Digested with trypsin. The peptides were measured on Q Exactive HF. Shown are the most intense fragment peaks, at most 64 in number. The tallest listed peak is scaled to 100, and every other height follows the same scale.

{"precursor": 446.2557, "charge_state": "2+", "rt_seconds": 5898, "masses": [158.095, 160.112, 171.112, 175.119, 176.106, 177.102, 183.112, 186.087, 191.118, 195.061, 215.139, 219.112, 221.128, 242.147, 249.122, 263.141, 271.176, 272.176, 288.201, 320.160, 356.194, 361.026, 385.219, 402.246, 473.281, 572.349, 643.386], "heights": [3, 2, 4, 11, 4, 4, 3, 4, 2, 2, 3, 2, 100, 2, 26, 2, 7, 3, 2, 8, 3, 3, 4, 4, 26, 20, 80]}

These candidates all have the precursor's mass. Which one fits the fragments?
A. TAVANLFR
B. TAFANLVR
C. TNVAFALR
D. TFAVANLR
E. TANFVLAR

D, TFAVANLR. b and y ions matched to peaks: 1 for A, 3 for B, 2 for C, 8 for D and 1 for E.

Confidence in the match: confident
Labelled peaks: 171.112 [internal-AV]; 175.119 [y1]; 186.087 [internal-AN]; 191.118 [internal-FA-CO]; 219.112 [internal-FA]; 221.128 [a2]; 242.147 [internal-AVA]; 249.122 [b2]; 271.176 [y2-NH3]; 288.201 [y2]; 320.160 [b3]; 356.194 [internal-AVAN]; 385.219 [y3-NH3]; 402.246 [y3]; 473.281 [y4]; 572.349 [y5]; 643.386 [y6]